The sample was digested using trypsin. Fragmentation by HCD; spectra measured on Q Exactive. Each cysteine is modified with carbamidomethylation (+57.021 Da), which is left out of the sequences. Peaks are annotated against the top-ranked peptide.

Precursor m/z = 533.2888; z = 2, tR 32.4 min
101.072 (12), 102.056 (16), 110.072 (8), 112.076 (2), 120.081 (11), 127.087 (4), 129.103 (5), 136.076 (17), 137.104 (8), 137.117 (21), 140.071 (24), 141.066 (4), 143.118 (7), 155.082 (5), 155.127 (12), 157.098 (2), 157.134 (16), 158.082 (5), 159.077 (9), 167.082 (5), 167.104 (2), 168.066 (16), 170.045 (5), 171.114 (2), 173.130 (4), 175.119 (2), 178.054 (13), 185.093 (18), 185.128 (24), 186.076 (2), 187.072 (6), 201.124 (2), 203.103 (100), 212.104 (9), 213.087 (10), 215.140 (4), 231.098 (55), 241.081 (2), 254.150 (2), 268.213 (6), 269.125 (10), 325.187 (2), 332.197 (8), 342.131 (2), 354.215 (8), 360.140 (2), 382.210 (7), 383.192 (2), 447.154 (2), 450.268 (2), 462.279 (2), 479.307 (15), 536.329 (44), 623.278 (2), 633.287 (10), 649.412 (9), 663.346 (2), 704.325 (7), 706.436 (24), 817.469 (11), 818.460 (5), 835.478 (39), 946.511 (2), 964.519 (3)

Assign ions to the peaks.
imm. E = 102.056, int. GP-CO = 127.087, y1-H2O = 137.117, int. GL-CO = 143.118, int. GP = 155.082, y1 = 155.127, int. EG-CO = 159.077, int. GL = 171.114, int. EG = 187.072, a2 = 203.103, int. PN = 212.104, b2-H2O = 213.087, b2 = 231.098, y2 = 268.213, int. GPN = 269.125, int. PNI = 325.187, b3-H2O = 342.131, b3 = 360.140, int. LGPN = 382.210, y4-NH3 = 462.279, y4 = 479.307, y5 = 536.329, y6 = 649.412, y7 = 706.436, y8-H2O = 817.469, y8 = 835.478, y9-H2O = 946.511, y9 = 964.519

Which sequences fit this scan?
TEEGLGPNIK[+8.0142]
Confidence in the match: 0.99

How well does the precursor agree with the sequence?
Theoretical m/z 533.2869; mass error +3.5 ppm.